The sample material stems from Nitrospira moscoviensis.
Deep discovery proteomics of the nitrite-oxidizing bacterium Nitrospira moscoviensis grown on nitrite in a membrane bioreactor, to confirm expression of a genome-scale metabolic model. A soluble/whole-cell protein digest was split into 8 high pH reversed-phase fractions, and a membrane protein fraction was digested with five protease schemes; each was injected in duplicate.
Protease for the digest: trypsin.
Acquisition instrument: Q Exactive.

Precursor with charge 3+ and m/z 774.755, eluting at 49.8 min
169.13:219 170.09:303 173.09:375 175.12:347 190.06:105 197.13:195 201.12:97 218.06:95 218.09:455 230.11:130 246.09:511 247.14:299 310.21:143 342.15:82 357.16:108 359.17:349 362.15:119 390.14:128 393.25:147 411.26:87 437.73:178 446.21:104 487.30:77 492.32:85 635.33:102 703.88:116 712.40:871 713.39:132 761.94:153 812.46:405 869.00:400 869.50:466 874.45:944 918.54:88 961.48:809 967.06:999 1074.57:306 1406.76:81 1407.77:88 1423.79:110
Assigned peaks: 175.12 is y1; 487.30 is y4; 1423.79 is y13; 712.40 is y13^2; 761.94 is y14^2; 812.46 is y15^2; 869.00 is y16^2; 918.54 is y17^2; 967.06 is y18^2; 173.09 is b2; 230.11 is b3; 390.14 is b4; 1074.57 is b21^2; 1406.76 is y13-NH3; 703.88 is y13-NH3^2; 362.15 is a4; 169.13 is int PV-CO; 190.06 is int GC(+57.02)-CO; 197.13 is int PV; 201.12 is int TV; 218.06 is int GC(+57.02); 310.21 is int PVL; 357.16 is int C(+57.02)PV; 411.26 is int PVLT; 869.50 is y16^2 iso1; 1407.77 is y13-NH3 iso1
Peptide candidates: {"TAGC(+57.02)PVLTVPLSAPVESRPSKR": "90%"}
PTMs: carbamidomethylation on C4 | Calculated monoisotopic mass: 2321.2526 Da | Explained intensity: 58% | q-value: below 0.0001 | Protein: Putative Universal stress protein (NITMOv2_3830, A0A0K2GH90) | Residues: 146-167 | Protein's organism: Nitrospira moscoviensis | Measured neutral mass: 2321.243 Da